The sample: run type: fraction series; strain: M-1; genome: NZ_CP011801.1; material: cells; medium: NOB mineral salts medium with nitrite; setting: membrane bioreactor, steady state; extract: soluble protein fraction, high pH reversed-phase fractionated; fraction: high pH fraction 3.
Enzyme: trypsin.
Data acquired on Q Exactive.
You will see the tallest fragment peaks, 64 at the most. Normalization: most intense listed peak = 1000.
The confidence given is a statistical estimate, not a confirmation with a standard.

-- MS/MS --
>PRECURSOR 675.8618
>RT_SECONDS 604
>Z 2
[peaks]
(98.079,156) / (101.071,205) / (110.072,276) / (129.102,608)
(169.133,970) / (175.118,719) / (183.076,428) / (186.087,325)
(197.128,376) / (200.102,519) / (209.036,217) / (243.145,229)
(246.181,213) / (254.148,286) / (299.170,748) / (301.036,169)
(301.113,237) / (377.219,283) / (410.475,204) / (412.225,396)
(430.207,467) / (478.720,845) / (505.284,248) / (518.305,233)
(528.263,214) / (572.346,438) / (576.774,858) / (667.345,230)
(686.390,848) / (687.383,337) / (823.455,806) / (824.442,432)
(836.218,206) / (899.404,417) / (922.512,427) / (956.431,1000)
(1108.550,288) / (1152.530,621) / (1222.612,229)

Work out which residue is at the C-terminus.
Arginine, R.

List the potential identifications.
1. KNADVHNGGIAVR: 99%

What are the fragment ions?
175.118 y1; 572.346 y6; 686.390 y7; 823.455 y8; 412.225 y8 2+; 922.512 y9; 1222.612 y12; 243.145 b2; 528.263 b5; 667.345 parent-NH3 2+; 299.170 internal GGIA; 301.113 internal NAD; 110.072 imm H

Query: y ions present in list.
y1, y6, y7, y8, y9 and y12.